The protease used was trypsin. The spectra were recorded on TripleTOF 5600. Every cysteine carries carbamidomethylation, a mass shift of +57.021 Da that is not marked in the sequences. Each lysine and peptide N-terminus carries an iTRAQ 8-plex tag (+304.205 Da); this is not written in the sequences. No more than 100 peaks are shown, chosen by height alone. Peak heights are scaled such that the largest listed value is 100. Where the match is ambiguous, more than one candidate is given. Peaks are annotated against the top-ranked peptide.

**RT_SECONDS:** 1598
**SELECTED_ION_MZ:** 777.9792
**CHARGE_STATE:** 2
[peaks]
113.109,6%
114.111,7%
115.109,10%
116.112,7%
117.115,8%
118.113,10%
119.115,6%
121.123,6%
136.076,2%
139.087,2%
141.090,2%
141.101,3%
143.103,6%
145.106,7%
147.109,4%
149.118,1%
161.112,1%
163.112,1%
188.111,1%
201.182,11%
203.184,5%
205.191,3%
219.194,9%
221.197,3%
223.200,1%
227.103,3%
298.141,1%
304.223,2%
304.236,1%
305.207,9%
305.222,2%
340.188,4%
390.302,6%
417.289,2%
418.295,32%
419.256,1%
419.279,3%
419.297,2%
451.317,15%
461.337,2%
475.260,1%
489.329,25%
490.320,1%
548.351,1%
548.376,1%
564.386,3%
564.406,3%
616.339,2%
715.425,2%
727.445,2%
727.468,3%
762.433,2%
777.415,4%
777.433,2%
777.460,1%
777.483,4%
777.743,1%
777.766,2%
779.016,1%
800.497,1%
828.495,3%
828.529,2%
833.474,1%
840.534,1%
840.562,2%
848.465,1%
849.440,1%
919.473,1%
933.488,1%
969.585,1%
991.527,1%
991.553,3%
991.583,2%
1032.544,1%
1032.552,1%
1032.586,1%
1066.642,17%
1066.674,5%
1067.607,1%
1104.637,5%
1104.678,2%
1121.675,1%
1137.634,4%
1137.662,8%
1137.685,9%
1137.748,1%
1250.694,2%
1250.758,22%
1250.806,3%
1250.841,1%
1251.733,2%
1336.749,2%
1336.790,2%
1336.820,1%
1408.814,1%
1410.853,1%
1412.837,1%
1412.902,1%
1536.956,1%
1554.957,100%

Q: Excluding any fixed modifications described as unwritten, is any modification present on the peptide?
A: Negative.

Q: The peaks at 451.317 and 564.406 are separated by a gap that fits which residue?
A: The residue mass of leucine or isoleucine (L/I) is 113.084, which matches the gap of 113.089.

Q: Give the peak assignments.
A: 451.317 y1 +K, 564.406 y2 +L, 727.468 y3 +Y, 840.562 y4 +L, 969.585 y5 +E, 1066.642 y6 +P, 1137.685 y7 +A, 418.295 b1 +I, 489.329 b2 +A, 715.425 b4 +PE, 828.529 b5 +L, 991.583 b6 +Y, 1104.678 b7 +L, 390.302 a1, 461.337 a2, 298.141 int. APE, 340.188 int. PEL, 616.339 int. PELYL, 136.076 imm(Y), 113.109 reporter, 114.111 reporter, 115.109 reporter, 116.112 reporter, 117.115 reporter, 118.113 reporter, 119.115 reporter, 121.123 reporter, 419.297 b1 isotope

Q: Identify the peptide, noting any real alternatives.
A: IAPELYLK
Match confidence: secure